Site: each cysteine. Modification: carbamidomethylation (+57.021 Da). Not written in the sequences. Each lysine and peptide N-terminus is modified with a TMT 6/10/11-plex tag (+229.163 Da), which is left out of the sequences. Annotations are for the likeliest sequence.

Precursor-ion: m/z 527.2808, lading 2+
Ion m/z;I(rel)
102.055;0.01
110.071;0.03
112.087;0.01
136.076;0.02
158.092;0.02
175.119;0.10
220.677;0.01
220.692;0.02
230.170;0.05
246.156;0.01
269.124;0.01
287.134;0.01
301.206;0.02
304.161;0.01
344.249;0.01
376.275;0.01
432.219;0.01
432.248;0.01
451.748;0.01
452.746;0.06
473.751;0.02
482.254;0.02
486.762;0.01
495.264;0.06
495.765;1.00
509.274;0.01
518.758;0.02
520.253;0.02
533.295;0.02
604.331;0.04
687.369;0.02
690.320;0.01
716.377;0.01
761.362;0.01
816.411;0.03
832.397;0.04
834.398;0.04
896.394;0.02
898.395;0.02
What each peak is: y1 at 175.12 | b5 at 716.38 | y1-17 at 158.09 | parent-17(2+) at 518.76 | imm. E at 102.06 | imm. R-17 at 112.09 | imm. Y at 136.08 | tag ion at 230.17
What it could be:
* SGENVYR | 0.90
Modifications: only the fixed ones
Share of listed intensity explained: 13%
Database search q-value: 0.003

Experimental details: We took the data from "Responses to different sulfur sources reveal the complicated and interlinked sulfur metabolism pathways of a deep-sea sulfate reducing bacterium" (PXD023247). The origin of the sample is Oceanidesulfovibrio marinus. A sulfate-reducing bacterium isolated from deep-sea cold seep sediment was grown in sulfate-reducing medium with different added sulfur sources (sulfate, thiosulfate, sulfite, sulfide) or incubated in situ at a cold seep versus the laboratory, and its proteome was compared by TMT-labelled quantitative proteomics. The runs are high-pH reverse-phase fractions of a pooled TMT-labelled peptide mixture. Experimental condition: run type: fraction series; strain: CS1; material: cells. The proteins were cleaved with trypsin. Mass spectrometer Q Exactive Plus, fragmentation HCD.